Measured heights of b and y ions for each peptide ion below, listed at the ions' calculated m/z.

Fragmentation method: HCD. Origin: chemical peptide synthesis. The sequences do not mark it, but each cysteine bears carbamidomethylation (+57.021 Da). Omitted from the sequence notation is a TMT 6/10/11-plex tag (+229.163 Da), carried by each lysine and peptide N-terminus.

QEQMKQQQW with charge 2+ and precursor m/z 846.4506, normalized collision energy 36
205.097;100 y1
333.156;40 y2
358.229;660 b1
487.271;790 b2
552.318;530 b5²⁺
615.330;1000 b3
616.347;920 b6²⁺
680.376;950 b7²⁺
744.406;800 b8²⁺
746.370;640 b4
946.531;790 y5
1077.571;410 y6
1103.628;150 b5
1205.630;420 y7
1231.687;140 b6
1334.672;380 y8
1359.745;70 b7

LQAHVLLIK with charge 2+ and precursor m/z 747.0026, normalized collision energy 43
340.208;220 b4²⁺
343.254;1000 b1
376.276;850 y1
389.742;130 b5²⁺
446.284;40 b6²⁺
471.313;1000 b2
489.360;510 y2
542.350;780 b3
602.444;370 y3
679.409;940 b4
715.528;500 y4
778.477;450 b5
814.596;180 y5
891.561;320 b6
951.655;80 y6
1004.645;160 b7
1022.692;40 y7
1117.729;40 b8

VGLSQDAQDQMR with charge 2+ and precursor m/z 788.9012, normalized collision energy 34
175.119;320 y1
306.159;80 y2
329.239;480 b1
386.260;240 b2
434.218;1000 y3
499.344;320 b3
549.245;50 y4
586.376;160 b4
714.435;90 b5
748.341;1000 y6
829.462;670 b6
863.368;90 y7
900.499;210 b7
1028.557;110 b8
1078.458;260 y9
1143.584;450 b9
1191.542;90 y10
1248.564;600 y11
1271.643;90 b10
1402.683;90 b11

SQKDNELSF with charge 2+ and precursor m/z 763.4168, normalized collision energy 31
166.086;30 y1
253.118;50 y2
317.202;60 b1
445.261;40 b2
459.276;680 b4²⁺
516.298;130 b5²⁺
580.819;1000 b6²⁺
637.361;650 b7²⁺
680.877;480 b8²⁺
917.546;40 b4
1031.589;20 b5
1081.573;30 y7
1160.631;50 b6
1209.631;30 y8
1273.715;20 b7

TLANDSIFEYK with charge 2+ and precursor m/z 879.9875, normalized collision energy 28
331.218;320 b1
376.276;360 y1
444.302;330 b2
515.339;300 b3
539.339;530 y2
629.382;130 b4
668.382;200 y3
744.409;1000 b5
815.450;400 y4
831.441;200 b6
928.534;120 y5
944.525;250 b7
1015.566;670 y6
1091.593;130 b8
1130.593;120 y7
1220.636;270 b9
1244.636;180 y8
1315.673;170 y9
1383.699;70 b10
1428.757;160 y10

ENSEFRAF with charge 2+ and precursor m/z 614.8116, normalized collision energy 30
166.086;150 y1
237.123;140 y2
359.213;180 b1
393.224;70 y3
473.256;90 b2
496.754;680 b6²⁺
532.272;240 b7²⁺
540.293;780 y4
560.288;140 b3
689.330;1000 b4
756.367;50 y6
836.399;140 b5
870.410;200 y7

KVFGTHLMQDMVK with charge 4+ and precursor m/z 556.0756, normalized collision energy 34
294.218;30 b1²⁺
343.752;30 b2²⁺
376.276;710 y1
376.903;220 b6³⁺
414.597;80 b7³⁺
417.286;50 b3²⁺
445.797;130 b4²⁺
458.277;20 b8³⁺
475.344;410 y2
496.321;760 b5²⁺
500.964;30 b9³⁺
539.306;170 b10³⁺
564.850;1000 b6²⁺
587.428;40 b1
606.385;280 y3
621.392;150 b7²⁺
686.497;10 b2
686.912;50 b8²⁺
721.412;280 y4
808.455;50 b10²⁺
849.470;160 y5
890.586;30 b4
980.511;80 y6
991.634;110 b5
1093.595;20 y7
1128.693;10 b6

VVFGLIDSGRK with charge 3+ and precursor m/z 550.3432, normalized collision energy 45
295.203;20 y3²⁺
329.239;550 b1
338.719;1000 y4²⁺
376.276;620 y1
396.232;250 y5²⁺
428.307;410 b2
575.375;180 b3
611.361;40 y9²⁺
632.397;550 b4
660.896;30 y10²⁺
676.430;180 y4
745.481;190 b5
791.457;70 y5
858.565;40 b6
904.541;30 y6
973.592;40 b7
1074.647;20 y8

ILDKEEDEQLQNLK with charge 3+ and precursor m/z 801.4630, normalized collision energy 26
343.254;140 b1
366.234;20 y4²⁺
376.276;310 y1
422.776;20 y5²⁺
456.338;60 b2
464.815;50 b4²⁺
486.806;10 y6²⁺
489.360;150 y2
529.337;130 b5²⁺
571.365;350 b3
593.858;180 b6²⁺
603.403;300 y3
651.371;1000 b7²⁺
715.893;260 b8²⁺
731.461;280 y4
779.922;550 b9²⁺
836.464;420 b10²⁺
844.545;140 y5
900.493;270 b11²⁺
916.512;340 y11²⁺
957.515;160 b12²⁺
972.604;60 y6
974.025;60 y12²⁺
1014.057;120 b13²⁺
1030.567;140 y13²⁺
1101.646;190 y7
1216.673;40 y8
1430.778;20 b8
1558.836;10 b9

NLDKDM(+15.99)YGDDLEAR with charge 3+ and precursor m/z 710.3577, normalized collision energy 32
175.119;286 y1
246.156;1000 y2
344.213;143 b1
457.297;71 b2
465.295;71 b4²⁺
488.283;571 y4
522.808;1000 b5²⁺
572.324;428 b3
596.326;71 b6²⁺
603.310;357 y5
763.882;143 b9²⁺
775.358;71 y7
779.374;143 y11²⁺
821.395;500 b10²⁺
877.937;143 b11²⁺
938.421;71 y8
942.458;357 b12²⁺
977.977;143 b13²⁺
1085.457;71 y9

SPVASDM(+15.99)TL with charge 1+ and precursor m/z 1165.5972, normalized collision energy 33
317.202;660 b1
380.185;20 y3
414.255;30 b2
513.323;580 b3
584.361;570 b4
653.281;10 y6
671.393;250 b5
786.419;1000 b6
849.402;150 y8
933.455;80 b7
1034.503;50 b8

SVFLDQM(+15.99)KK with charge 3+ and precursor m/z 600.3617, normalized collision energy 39
317.202;471 b1
367.270;212 y2²⁺
376.276;376 y1
416.271;447 b2
440.788;24 y3²⁺
504.817;259 y4²⁺
562.331;35 y5²⁺
563.339;376 b3
618.873;24 y6²⁺
676.423;165 b4
692.407;59 y7²⁺
712.405;47 b8²⁺
733.534;47 y2
741.941;12 y8²⁺
791.450;1000 b5
919.509;71 b6